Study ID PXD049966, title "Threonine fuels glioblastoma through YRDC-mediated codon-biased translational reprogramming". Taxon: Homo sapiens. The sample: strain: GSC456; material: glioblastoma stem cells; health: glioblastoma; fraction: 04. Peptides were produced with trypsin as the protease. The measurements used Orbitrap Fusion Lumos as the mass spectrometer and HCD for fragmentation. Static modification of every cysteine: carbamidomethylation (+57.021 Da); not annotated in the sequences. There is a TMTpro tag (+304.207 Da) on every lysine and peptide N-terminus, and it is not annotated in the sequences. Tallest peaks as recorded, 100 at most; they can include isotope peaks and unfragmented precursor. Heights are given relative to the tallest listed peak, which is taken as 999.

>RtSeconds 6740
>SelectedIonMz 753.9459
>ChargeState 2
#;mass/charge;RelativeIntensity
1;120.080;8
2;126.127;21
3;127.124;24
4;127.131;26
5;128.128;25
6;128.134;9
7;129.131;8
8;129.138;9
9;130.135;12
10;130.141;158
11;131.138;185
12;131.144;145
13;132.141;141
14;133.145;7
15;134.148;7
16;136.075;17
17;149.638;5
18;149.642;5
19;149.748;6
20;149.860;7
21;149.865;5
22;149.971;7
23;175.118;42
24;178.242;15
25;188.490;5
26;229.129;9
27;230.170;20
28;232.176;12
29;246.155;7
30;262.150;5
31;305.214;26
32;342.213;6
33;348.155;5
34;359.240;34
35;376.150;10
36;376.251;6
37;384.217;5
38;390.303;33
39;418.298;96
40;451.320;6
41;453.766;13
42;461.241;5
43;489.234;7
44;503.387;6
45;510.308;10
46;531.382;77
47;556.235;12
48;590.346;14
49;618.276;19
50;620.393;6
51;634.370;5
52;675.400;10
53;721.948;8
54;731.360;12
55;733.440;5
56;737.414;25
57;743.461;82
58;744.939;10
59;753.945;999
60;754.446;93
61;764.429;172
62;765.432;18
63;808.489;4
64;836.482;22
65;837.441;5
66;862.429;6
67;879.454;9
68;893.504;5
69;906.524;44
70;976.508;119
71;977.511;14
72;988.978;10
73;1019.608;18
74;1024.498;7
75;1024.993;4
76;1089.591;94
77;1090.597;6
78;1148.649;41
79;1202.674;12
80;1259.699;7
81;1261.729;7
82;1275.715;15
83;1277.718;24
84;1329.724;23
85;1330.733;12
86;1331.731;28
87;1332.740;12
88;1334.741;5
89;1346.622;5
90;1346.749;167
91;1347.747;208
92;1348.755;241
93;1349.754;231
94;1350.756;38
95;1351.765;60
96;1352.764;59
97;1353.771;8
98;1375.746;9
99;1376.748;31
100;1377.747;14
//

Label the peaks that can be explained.
reporter (126.127), reporter (127.124), reporter (127.131), reporter (128.128), reporter (128.134), reporter (129.131), reporter (129.138), reporter (130.135), reporter (130.141), reporter (131.138), reporter (131.144), reporter (132.141), reporter (133.145), reporter (134.148), imm(Y) (136.075), y1 (175.118), y2-NH3 (229.129), y2 (246.155), whole tag (305.214), y3-NH3 (342.213), y3 (359.240), internal-PDY (376.150), a1 (390.303), b1 (418.298), internal-LPDY (489.234), a2 (503.387), b2 (531.382), internal-PDYLE (618.276), internal-PDYLEI (731.360), b4 (743.461), precursor-H2O²⁺ (744.939), precursor²⁺ (753.945), precursor²⁺ 13C (754.446), y6 (764.429), y6 13C (765.432), y7-NH3 (862.429), y7 (879.454), b5 (906.524), y8 (976.508), y8 13C (977.511), b6 (1019.608), y9 (1089.591), y9 13C (1090.597), b7 (1148.649), b8 (1261.729)

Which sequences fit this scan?
ILPDYLEIAR (99%)

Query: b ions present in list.
b1, b2, b4, b5, b6, b7 and b8.

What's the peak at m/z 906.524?
m/z 906.524 represents b5, namely the first 5 residues (ILPDY), charge 1+.